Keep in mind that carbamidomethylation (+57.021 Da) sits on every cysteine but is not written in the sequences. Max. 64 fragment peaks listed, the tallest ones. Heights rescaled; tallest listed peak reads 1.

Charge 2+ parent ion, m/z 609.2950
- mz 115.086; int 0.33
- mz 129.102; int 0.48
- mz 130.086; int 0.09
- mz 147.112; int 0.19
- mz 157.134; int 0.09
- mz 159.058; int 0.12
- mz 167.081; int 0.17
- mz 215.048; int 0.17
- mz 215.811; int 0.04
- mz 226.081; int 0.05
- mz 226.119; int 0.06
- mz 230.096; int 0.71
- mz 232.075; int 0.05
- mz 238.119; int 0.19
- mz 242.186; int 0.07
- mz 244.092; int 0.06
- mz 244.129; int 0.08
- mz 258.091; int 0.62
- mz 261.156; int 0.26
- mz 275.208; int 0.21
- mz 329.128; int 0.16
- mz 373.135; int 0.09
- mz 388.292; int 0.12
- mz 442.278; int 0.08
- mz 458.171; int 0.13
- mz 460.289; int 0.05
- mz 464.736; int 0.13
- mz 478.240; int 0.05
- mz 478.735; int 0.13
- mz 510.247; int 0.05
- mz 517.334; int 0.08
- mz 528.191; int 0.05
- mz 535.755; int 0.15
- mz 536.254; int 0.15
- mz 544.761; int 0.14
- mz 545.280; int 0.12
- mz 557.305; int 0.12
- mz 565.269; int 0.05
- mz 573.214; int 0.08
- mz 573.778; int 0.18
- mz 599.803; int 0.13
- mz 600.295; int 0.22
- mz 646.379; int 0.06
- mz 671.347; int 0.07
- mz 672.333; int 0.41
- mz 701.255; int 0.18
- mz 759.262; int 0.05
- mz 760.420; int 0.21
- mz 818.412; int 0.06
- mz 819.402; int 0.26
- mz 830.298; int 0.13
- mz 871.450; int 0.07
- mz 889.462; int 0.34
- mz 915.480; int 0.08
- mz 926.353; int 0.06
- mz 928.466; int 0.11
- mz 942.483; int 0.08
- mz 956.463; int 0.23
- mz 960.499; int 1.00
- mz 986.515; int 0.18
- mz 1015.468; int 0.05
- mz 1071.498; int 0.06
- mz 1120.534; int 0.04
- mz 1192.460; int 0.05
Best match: [Delta:H(2)C(2)]-ACAENEELKK
Certainty: 0.90
Close rivals: none in contention
PTMs: an acetaldehyde adduct on the N-terminus
Calculated monoisotopic mass: 1216.5758 Da
Matched intensity: 53%
From protein: Alanine dehydrogenase (Fjoh_0022, A5FP13)
Protein positions: 332-341
Taxon: Flavobacterium johnsoniae
Order not shown by the fragments: none
Peaks accounted for:
  129.102 y1-18
  130.086 y1-17
  147.112 y1
  226.081 internal EN-18
  230.096 a2
  232.075 internal CA
  242.186 internal LK
  244.092 internal EN
  258.091 b2
  275.208 y2
  329.128 b3
  373.135 internal ENE
  388.292 y3
  458.171 b4
  517.334 y4
  600.295 parent-18^2
  646.379 y5
  701.255 b6
  760.420 y6
  830.298 b7
  871.450 y7-18
  889.462 y7
  926.353 b8-17
  942.483 y8-18
  960.499 y8
  1120.534 y9

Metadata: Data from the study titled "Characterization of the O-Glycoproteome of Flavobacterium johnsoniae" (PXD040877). Organism: Flavobacterium johnsoniae UW101. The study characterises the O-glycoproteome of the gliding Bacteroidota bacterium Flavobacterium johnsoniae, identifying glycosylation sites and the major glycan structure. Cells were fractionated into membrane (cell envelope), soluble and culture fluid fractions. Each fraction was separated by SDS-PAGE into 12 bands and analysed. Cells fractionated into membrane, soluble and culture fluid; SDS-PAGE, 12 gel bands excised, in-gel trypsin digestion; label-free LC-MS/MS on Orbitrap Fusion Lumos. Sample conditions: strain: UW101; extract: SDS-PAGE gel bands, trypsin digest. Digestion: trypsin. For these measurements the instrument was Orbitrap Fusion Lumos.